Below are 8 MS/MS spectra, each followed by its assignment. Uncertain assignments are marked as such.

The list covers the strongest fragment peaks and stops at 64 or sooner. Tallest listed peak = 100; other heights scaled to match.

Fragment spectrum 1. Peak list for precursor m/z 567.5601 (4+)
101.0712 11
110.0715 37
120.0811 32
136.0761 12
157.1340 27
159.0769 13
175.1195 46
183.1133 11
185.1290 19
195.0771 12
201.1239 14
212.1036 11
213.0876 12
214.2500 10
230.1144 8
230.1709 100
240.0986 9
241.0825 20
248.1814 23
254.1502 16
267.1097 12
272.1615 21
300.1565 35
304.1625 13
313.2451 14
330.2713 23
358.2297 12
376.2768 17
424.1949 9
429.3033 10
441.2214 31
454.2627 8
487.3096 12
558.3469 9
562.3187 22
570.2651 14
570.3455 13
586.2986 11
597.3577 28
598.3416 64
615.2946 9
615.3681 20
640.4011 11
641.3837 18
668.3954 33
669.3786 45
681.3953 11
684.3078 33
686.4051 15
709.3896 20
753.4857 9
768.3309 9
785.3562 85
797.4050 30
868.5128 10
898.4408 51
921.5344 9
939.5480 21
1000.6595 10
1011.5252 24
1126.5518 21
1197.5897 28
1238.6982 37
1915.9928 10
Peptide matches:
#1 QEK[TMT6plex]ALSAIADLLTNEHER, firm, 99%
Fragment matches:
101.0712 11 a1
110.0715 37 imm(H)
120.0811 32 unknown
136.0761 12 unknown
157.1340 27 int(AL-CO)
159.0769 13 int(SA)
175.1195 46 y1
183.1133 11 int(LS-H2O)
185.1290 19 int(AL)
195.0771 12 unknown
201.1239 14 int(LS)
212.1036 11 unknown
213.0876 12 unknown
214.2500 10 unknown
230.1144 8 a2
230.1709 100 whole tag
240.0986 9 b2-H2O
241.0825 20 b2-NH3
248.1814 23 unknown
254.1502 16 int(ALS-H2O)
267.1097 12 int(EH)
272.1615 21 int(ALS)
300.1565 35 int(IAD)
304.1625 13 y2
313.2451 14 unknown
330.2713 23 unknown
358.2297 12 unknown
376.2768 17 unknown
424.1949 9 y3-NH3
429.3033 10 int(K[TMT6plex]A)
441.2214 31 y3
454.2627 8 unknown
487.3096 12 int(EK[TMT6plex])
558.3469 9 int(EK[TMT6plex]A)
562.3187 22 unknown
570.2651 14 y4
570.3455 13 unknown
586.2986 11 unknown
597.3577 28 b3-H2O
598.3416 64 b3-NH3
615.2946 9 unknown
615.3681 20 b3
640.4011 11 unknown
641.3837 18 unknown
668.3954 33 b4-H2O
669.3786 45 b4-NH3
681.3953 11 unknown
684.3078 33 y5
686.4051 15 b4
709.3896 20 unknown
753.4857 9 unknown
768.3309 9 y6-NH3
785.3562 85 y6
797.4050 30 unknown
868.5128 10 b6-H2O
898.4408 51 y7
921.5344 9 unknown
939.5480 21 b7-H2O
1000.6595 10 unknown
1011.5252 24 y8
1126.5518 21 y9
1197.5897 28 y10
1238.6982 37 b10-H2O
1915.9928 10 unknown

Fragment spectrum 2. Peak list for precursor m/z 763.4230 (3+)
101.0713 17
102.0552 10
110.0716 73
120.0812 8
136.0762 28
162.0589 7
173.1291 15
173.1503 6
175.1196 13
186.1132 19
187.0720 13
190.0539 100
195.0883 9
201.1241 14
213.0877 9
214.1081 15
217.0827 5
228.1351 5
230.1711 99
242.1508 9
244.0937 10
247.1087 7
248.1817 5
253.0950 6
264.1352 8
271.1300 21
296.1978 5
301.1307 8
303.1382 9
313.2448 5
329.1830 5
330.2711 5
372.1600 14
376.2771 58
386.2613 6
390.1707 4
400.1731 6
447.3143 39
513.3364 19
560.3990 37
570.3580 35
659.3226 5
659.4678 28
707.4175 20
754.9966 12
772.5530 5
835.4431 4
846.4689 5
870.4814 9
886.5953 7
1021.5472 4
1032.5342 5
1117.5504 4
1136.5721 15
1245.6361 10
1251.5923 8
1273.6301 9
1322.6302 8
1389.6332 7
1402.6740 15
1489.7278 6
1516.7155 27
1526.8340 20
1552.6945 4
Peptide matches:
#1 [TMT6plex]-LGETYK[Succinyl]DHENIVIAK[TMT6plex], good, 90%
Fragment matches:
101.0713 17 unknown
102.0552 10 imm(E)
110.0716 73 imm(H)
120.0812 8 unknown
136.0762 28 imm(Y)
162.0589 7 unknown
173.1291 15 unknown
173.1503 6 unknown
175.1196 13 unknown
186.1132 19 unknown
187.0720 13 unknown
190.0539 100 unknown
195.0883 9 unknown
201.1241 14 unknown
213.0877 9 unknown
214.1081 15 unknown
217.0827 5 unknown
228.1351 5 unknown
230.1711 99 whole tag
242.1508 9 unknown
244.0937 10 unknown
247.1087 7 unknown
248.1817 5 unknown
253.0950 6 unknown
264.1352 8 unknown
271.1300 21 unknown
296.1978 5 unknown
301.1307 8 unknown
303.1382 9 unknown
313.2448 5 unknown
329.1830 5 unknown
330.2711 5 unknown
372.1600 14 unknown
376.2771 58 y1
386.2613 6 unknown
390.1707 4 unknown
400.1731 6 unknown
447.3143 39 y2
513.3364 19 unknown
560.3990 37 y3
570.3580 35 unknown
659.3226 5 unknown
659.4678 28 y4
707.4175 20 unknown
754.9966 12 unknown
772.5530 5 y5
835.4431 4 unknown
846.4689 5 unknown
870.4814 9 unknown
886.5953 7 y6
1021.5472 4 b6
1032.5342 5 unknown
1117.5504 4 unknown
1136.5721 15 b7
1245.6361 10 a8
1251.5923 8 unknown
1273.6301 9 b8
1322.6302 8 unknown
1389.6332 7 unknown
1402.6740 15 b9
1489.7278 6 unknown
1516.7155 27 b10
1526.8340 20 unknown
1552.6945 4 unknown

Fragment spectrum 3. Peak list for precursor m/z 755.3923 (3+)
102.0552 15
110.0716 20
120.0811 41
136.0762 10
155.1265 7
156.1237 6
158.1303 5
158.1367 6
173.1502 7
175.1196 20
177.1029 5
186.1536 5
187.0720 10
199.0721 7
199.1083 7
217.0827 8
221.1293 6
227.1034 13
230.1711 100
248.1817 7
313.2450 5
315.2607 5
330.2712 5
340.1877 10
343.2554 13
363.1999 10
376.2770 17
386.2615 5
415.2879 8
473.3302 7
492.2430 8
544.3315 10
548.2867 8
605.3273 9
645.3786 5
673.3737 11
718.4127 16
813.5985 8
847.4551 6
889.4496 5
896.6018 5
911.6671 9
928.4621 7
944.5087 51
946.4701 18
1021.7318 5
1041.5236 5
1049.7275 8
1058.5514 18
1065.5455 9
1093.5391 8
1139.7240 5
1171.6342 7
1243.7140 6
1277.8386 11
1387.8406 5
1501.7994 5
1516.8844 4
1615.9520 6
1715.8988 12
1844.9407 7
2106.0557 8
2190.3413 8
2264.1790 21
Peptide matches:
#1 K[TMT6plex]GEESEGFLNPELLETSR, firm, 98%
Fragment matches:
102.0552 15 imm(E)
110.0716 20 unknown
120.0811 41 imm(F)
136.0762 10 unknown
155.1265 7 unknown
156.1237 6 unknown
158.1303 5 unknown
158.1367 6 unknown
173.1502 7 unknown
175.1196 20 y1
177.1029 5 unknown
186.1536 5 unknown
187.0720 10 unknown
199.0721 7 unknown
199.1083 7 unknown
217.0827 8 unknown
221.1293 6 unknown
227.1034 13 unknown
230.1711 100 whole tag
248.1817 7 unknown
313.2450 5 unknown
315.2607 5 unknown
330.2712 5 a1
340.1877 10 int(PEL)
343.2554 13 unknown
363.1999 10 y3
376.2770 17 unknown
386.2615 5 unknown
415.2879 8 b2
473.3302 7 unknown
492.2430 8 y4
544.3315 10 b3
548.2867 8 unknown
605.3273 9 y5
645.3786 5 a4
673.3737 11 b4
718.4127 16 y6
813.5985 8 unknown
847.4551 6 y7
889.4496 5 b6
896.6018 5 unknown
911.6671 9 unknown
928.4621 7 b7-H2O
944.5087 51 y8
946.4701 18 b7
1021.7318 5 unknown
1041.5236 5 y9-NH3
1049.7275 8 unknown
1058.5514 18 y9
1065.5455 9 a8
1093.5391 8 b8
1139.7240 5 unknown
1171.6342 7 y10
1243.7140 6 unknown
1277.8386 11 unknown
1387.8406 5 unknown
1501.7994 5 unknown
1516.8844 4 unknown
1615.9520 6 unknown
1715.8988 12 unknown
1844.9407 7 unknown
2106.0557 8 unknown
2190.3413 8 unknown
2264.1790 21 precursor

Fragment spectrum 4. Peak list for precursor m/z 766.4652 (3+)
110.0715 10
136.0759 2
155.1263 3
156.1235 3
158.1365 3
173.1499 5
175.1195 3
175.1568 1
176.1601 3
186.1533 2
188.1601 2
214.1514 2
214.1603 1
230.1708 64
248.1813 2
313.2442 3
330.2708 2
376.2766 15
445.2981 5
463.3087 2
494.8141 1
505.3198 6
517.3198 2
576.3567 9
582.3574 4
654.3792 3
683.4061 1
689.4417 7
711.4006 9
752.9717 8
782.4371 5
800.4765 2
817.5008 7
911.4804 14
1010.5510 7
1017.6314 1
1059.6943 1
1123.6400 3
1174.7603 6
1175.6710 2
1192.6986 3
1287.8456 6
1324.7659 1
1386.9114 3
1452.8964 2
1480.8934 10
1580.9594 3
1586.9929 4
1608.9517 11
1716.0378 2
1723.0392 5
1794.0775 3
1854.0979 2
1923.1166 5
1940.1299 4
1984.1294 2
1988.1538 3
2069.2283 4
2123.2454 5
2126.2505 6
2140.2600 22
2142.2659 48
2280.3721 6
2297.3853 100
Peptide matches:
#1 K[TMT6plex]SHEAEVLK[TMT6plex]QLAEK[TMT6plex], fair, 70%
#2 [TMT6plex]-KSHEAEVLK[TMT6plex]QLAEK[TMT6plex], speculative, 30%
Positional isomers that this scan does not fully resolve.
Fragment matches (first sequence):
110.0715 10 imm(H)
136.0759 2 unknown
155.1263 3 unknown
156.1235 3 unknown
158.1365 3 unknown
173.1499 5 unknown
175.1195 3 unknown
175.1568 1 unknown
176.1601 3 unknown
186.1533 2 unknown
188.1601 2 unknown
214.1514 2 unknown
214.1603 1 unknown
230.1708 64 whole tag
248.1813 2 unknown
313.2442 3 unknown
330.2708 2 a1
376.2766 15 y1
445.2981 5 b2
463.3087 2 unknown
494.8141 1 unknown
505.3198 6 y2
517.3198 2 unknown
576.3567 9 y3
582.3574 4 b3
654.3792 3 unknown
683.4061 1 a4
689.4417 7 y4
711.4006 9 b4
752.9717 8 unknown
782.4371 5 b5
800.4765 2 y5-NH3
817.5008 7 y5
911.4804 14 b6
1010.5510 7 b7
1017.6314 1 unknown
1059.6943 1 unknown
1123.6400 3 b8
1174.7603 6 y6
1175.6710 2 unknown
1192.6986 3 unknown
1287.8456 6 y7
1324.7659 1 unknown
1386.9114 3 y8
1452.8964 2 a9
1480.8934 10 b9
1580.9594 3 a10
1586.9929 4 y10
1608.9517 11 b10
1716.0378 2 y11
1723.0392 5 unknown
1794.0775 3 unknown
1854.0979 2 unknown
1923.1166 5 y13-NH3
1940.1299 4 y13
1984.1294 2 unknown
1988.1538 3 unknown
2069.2283 4 unknown
2123.2454 5 unknown
2126.2505 6 unknown
2140.2600 22 unknown
2142.2659 48 unknown
2280.3721 6 unknown
2297.3853 100 precursor

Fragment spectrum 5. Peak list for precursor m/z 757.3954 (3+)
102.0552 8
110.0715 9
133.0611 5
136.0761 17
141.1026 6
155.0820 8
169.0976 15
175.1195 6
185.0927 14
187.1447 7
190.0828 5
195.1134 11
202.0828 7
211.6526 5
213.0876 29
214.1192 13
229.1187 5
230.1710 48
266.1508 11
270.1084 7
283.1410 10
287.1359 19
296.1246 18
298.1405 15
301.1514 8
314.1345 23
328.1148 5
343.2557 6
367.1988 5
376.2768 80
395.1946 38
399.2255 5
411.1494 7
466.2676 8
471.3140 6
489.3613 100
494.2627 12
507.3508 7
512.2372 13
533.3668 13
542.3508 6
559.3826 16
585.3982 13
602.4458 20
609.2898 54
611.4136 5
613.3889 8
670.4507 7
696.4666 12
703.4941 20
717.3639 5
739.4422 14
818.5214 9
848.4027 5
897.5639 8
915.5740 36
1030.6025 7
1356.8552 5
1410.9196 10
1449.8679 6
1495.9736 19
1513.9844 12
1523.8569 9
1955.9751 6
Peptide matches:
#1 VNSASSSNPPAEVDPDTILK[TMT6plex], firm, 99%
Fragment matches:
102.0552 8 imm(E)
110.0715 9 unknown
133.0611 5 unknown
136.0761 17 unknown
141.1026 6 unknown
155.0820 8 unknown
169.0976 15 unknown
175.1195 6 unknown
185.0927 14 unknown
187.1447 7 unknown
190.0828 5 unknown
195.1134 11 unknown
202.0828 7 unknown
211.6526 5 unknown
213.0876 29 unknown
214.1192 13 b2
229.1187 5 unknown
230.1710 48 whole tag
266.1508 11 int(PPA)
270.1084 7 unknown
283.1410 10 b3-H2O
287.1359 19 unknown
296.1246 18 int(PDT-H2O)
298.1405 15 int(PAE)
301.1514 8 b3
314.1345 23 int(PDT)
328.1148 5 int(DPD)
343.2557 6 unknown
367.1988 5 unknown
376.2768 80 y1
395.1946 38 int(PPAE)
399.2255 5 unknown
411.1494 7 unknown
466.2676 8 unknown
471.3140 6 unknown
489.3613 100 y2
494.2627 12 int(PPAEV)
507.3508 7 unknown
512.2372 13 int(PAEVD)
533.3668 13 unknown
542.3508 6 unknown
559.3826 16 unknown
585.3982 13 unknown
602.4458 20 y3
609.2898 54 int(PPAEVD)
611.4136 5 unknown
613.3889 8 unknown
670.4507 7 unknown
696.4666 12 unknown
703.4941 20 y4
717.3639 5 unknown
739.4422 14 unknown
818.5214 9 y5
848.4027 5 unknown
897.5639 8 y6-H2O
915.5740 36 y6
1030.6025 7 y7
1356.8552 5 unknown
1410.9196 10 unknown
1449.8679 6 unknown
1495.9736 19 unknown
1513.9844 12 unknown
1523.8569 9 y12
1955.9751 6 unknown

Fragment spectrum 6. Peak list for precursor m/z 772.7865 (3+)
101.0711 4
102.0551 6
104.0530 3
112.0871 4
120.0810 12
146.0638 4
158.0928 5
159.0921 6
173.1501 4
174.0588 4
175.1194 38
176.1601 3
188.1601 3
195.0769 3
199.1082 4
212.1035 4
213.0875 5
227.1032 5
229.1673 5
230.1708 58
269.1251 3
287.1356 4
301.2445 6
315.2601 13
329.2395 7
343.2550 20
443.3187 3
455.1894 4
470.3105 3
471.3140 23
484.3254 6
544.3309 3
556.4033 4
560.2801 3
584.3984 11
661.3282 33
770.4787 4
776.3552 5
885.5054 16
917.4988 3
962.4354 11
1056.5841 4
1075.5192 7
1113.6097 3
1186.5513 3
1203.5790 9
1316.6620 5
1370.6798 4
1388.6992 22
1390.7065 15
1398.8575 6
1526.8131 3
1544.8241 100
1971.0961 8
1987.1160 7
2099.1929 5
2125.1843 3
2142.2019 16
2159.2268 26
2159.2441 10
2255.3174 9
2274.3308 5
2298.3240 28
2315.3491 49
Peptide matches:
#1 [TMT6plex]-VSQLMEWTNK[TMT6plex]RPVIR isolated at M+1, fair, 70%
#2 [TMT6plex]-LQLEK[TMT6plex]AAWRWAETVR isolated at M+1, speculative, 10%
#3 something else, speculative, 20%
More than one peptide fits the precursor and some of the fragments.
Fragment matches (first sequence):
101.0711 4 imm(Q)
102.0551 6 imm(E)
104.0530 3 imm(M)
112.0871 4 imm(R-NH3)
120.0810 12 unknown
146.0638 4 unknown
158.0928 5 y1-NH3
159.0921 6 imm(W)
173.1501 4 unknown
174.0588 4 unknown
175.1194 38 y1
176.1601 3 unknown
188.1601 3 unknown
195.0769 3 unknown
199.1082 4 unknown
212.1035 4 unknown
213.0875 5 unknown
227.1032 5 unknown
229.1673 5 unknown
230.1708 58 whole tag
269.1251 3 unknown
287.1356 4 unknown
301.2445 6 a1
315.2601 13 unknown
329.2395 7 b1
343.2550 20 unknown
443.3187 3 unknown
455.1894 4 unknown
470.3105 3 unknown
471.3140 23 unknown
484.3254 6 y4
544.3309 3 b3
556.4033 4 unknown
560.2801 3 unknown
584.3984 11 unknown
661.3282 33 unknown
770.4787 4 unknown
776.3552 5 unknown
885.5054 16 unknown
917.4988 3 b6
962.4354 11 unknown
1056.5841 4 unknown
1075.5192 7 unknown
1113.6097 3 unknown
1186.5513 3 unknown
1203.5790 9 unknown
1316.6620 5 unknown
1370.6798 4 unknown
1388.6992 22 unknown
1390.7065 15 unknown
1398.8575 6 y9
1526.8131 3 unknown
1544.8241 100 unknown
1971.0961 8 unknown
1987.1160 7 y14
2099.1929 5 unknown
2125.1843 3 unknown
2142.2019 16 unknown
2159.2268 26 unknown
2159.2441 10 unknown
2255.3174 9 unknown
2274.3308 5 unknown
2298.3240 28 unknown
2315.3491 49 precursor

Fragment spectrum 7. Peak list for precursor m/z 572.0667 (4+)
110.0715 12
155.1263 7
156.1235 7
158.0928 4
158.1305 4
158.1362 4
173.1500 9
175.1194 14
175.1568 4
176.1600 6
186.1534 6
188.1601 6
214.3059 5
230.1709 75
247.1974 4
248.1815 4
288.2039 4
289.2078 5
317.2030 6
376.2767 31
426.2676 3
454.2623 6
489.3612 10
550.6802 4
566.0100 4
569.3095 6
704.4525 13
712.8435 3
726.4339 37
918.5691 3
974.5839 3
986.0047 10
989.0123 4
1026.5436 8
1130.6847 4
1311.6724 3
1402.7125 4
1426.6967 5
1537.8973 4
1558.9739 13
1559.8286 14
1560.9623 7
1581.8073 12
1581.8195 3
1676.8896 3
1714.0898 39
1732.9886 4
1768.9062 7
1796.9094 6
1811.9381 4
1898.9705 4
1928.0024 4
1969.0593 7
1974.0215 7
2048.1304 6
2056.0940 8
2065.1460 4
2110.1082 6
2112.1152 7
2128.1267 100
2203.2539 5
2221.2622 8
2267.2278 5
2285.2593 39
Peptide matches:
#1 [TMT6plex]-SHYK[TMT6plex]VGENADSQIK[TMT6plex] with a sodium ion in place of a proton (+21.982 Da) (unlocalised), good, 90%
Fragment matches:
110.0715 12 imm(H)
155.1263 7 unknown
156.1235 7 unknown
158.0928 4 unknown
158.1305 4 unknown
158.1362 4 unknown
173.1500 9 unknown
175.1194 14 unknown
175.1568 4 unknown
176.1600 6 unknown
186.1534 6 unknown
188.1601 6 unknown
214.3059 5 unknown
230.1709 75 whole tag
247.1974 4 unknown
248.1815 4 unknown
288.2039 4 unknown
289.2078 5 a1
317.2030 6 b1
376.2767 31 y1
426.2676 3 a2
454.2623 6 b2
489.3612 10 y2
550.6802 4 unknown
566.0100 4 unknown
569.3095 6 unknown
704.4525 13 y4
712.8435 3 unknown
726.4339 37 unknown
918.5691 3 unknown
974.5839 3 b4
986.0047 10 unknown
989.0123 4 unknown
1026.5436 8 y7
1130.6847 4 b6
1311.6724 3 y10
1402.7125 4 unknown
1426.6967 5 unknown
1537.8973 4 unknown
1558.9739 13 unknown
1559.8286 14 unknown
1560.9623 7 unknown
1581.8073 12 b10
1581.8195 3 unknown
1676.8896 3 unknown
1714.0898 39 unknown
1732.9886 4 unknown
1768.9062 7 a12
1796.9094 6 b12
1811.9381 4 unknown
1898.9705 4 unknown
1928.0024 4 unknown
1969.0593 7 y13
1974.0215 7 unknown
2048.1304 6 unknown
2056.0940 8 unknown
2065.1460 4 unknown
2110.1082 6 unknown
2112.1152 7 unknown
2128.1267 100 unknown
2203.2539 5 unknown
2221.2622 8 unknown
2267.2278 5 unknown
2285.2593 39 precursor

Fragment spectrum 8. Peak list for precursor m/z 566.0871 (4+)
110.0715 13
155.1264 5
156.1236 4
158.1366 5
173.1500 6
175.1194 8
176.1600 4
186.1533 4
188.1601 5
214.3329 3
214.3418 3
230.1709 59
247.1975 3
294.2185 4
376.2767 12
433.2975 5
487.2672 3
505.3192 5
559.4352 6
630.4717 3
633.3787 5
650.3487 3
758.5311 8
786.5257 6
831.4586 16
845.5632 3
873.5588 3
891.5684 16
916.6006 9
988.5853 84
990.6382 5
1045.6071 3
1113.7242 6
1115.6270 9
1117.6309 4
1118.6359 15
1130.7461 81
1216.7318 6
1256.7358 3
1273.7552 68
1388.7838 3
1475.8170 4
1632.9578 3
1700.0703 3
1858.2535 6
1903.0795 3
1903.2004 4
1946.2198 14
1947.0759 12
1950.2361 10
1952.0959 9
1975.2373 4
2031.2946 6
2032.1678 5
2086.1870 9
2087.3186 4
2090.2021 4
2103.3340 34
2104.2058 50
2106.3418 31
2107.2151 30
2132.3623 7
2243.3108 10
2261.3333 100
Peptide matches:
#1 [TMT6plex]-K[TMT6plex]AQSN[Deamidated]GPEK[TMT6plex]QEK[TMT6plex], firm, 99%
Fragment matches:
110.0715 13 unknown
155.1264 5 unknown
156.1236 4 unknown
158.1366 5 unknown
173.1500 6 unknown
175.1194 8 unknown
176.1600 4 unknown
186.1533 4 unknown
188.1601 5 unknown
214.3329 3 unknown
214.3418 3 unknown
230.1709 59 whole tag
247.1975 3 unknown
294.2185 4 b1++
376.2767 12 y1
433.2975 5 unknown
487.2672 3 unknown
505.3192 5 y2
559.4352 6 a1
630.4717 3 a2
633.3787 5 y3
650.3487 3 unknown
758.5311 8 a3
786.5257 6 b3
831.4586 16 unknown
845.5632 3 a4
873.5588 3 b4
891.5684 16 unknown
916.6006 9 unknown
988.5853 84 b5
990.6382 5 y4
1045.6071 3 b6
1113.7242 6 unknown
1115.6270 9 unknown
1117.6309 4 unknown
1118.6359 15 unknown
1130.7461 81 unknown
1216.7318 6 y6
1256.7358 3 y7-NH3
1273.7552 68 y7
1388.7838 3 y8
1475.8170 4 y9
1632.9578 3 unknown
1700.0703 3 unknown
1858.2535 6 unknown
1903.0795 3 unknown
1903.2004 4 unknown
1946.2198 14 unknown
1947.0759 12 unknown
1950.2361 10 unknown
1952.0959 9 unknown
1975.2373 4 unknown
2031.2946 6 unknown
2032.1678 5 unknown
2086.1870 9 unknown
2087.3186 4 unknown
2090.2021 4 unknown
2103.3340 34 unknown
2104.2058 50 unknown
2106.3418 31 unknown
2107.2151 30 unknown
2132.3623 7 unknown
2243.3108 10 unknown
2261.3333 100 precursor

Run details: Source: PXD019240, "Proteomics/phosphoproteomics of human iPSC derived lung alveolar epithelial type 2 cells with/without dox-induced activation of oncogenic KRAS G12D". Origin (species): Homo sapiens. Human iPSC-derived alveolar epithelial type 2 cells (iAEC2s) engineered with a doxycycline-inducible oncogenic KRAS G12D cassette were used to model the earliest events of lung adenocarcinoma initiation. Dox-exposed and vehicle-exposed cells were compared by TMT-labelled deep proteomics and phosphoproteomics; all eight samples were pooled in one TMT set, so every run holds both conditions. Cleaved with trypsin. Measurements were performed with Q Exactive HF-X as the instrument. Peaks come from MaxQuant's processed lists, in which most multiply charged fragments are given as 1+.